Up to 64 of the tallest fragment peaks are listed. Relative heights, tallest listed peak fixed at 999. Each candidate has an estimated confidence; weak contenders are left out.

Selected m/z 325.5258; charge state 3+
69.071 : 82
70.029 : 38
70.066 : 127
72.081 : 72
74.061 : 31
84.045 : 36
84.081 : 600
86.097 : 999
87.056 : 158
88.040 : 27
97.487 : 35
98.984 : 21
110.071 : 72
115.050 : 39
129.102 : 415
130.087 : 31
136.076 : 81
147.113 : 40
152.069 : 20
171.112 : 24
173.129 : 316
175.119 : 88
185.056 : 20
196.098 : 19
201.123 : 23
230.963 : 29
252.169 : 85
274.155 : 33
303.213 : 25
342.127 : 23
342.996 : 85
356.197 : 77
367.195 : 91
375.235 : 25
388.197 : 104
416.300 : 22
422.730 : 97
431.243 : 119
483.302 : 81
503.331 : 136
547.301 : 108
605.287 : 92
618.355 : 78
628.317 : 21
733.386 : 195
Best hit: IKDDSLRK
Confidence in the match: 0.99
PTMs: none; Cleavages seen: 7 of 7; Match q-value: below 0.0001; Protein: Protein phosphatase PP2A regulatory subunit A (TPD3, P31383); Taxon: Saccharomyces cerevisiae
What each peak is: imm. L/I = 86.10, imm. K-NH3 = 84.08, y1-H2O = 129.10, y6 = 733.39, y4 = 503.33, y7^2 = 431.24, y7-NH3^2 = 422.73, y6^2 = 367.20, y4^2 = 252.17, y5 = 618.36, y1 = 147.11, y1^2 = 74.06, y1-NH3 = 130.09, imm. D = 88.04, y2 = 303.21, y3 = 416.30

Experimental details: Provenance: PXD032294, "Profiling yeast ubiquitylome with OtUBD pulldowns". Taxonomy: Saccharomyces cerevisiae. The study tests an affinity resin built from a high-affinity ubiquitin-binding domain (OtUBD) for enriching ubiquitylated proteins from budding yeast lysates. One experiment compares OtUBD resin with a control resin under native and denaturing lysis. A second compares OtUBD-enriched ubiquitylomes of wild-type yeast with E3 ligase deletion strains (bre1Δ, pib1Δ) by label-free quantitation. Recorded for this sample: material: whole cell lysate, affinity pulldown eluate; medium: YPD; time: mid-exponential phase. The proteins were cleaved with trypsin. The experiment used Q Exactive as its mass spectrometer.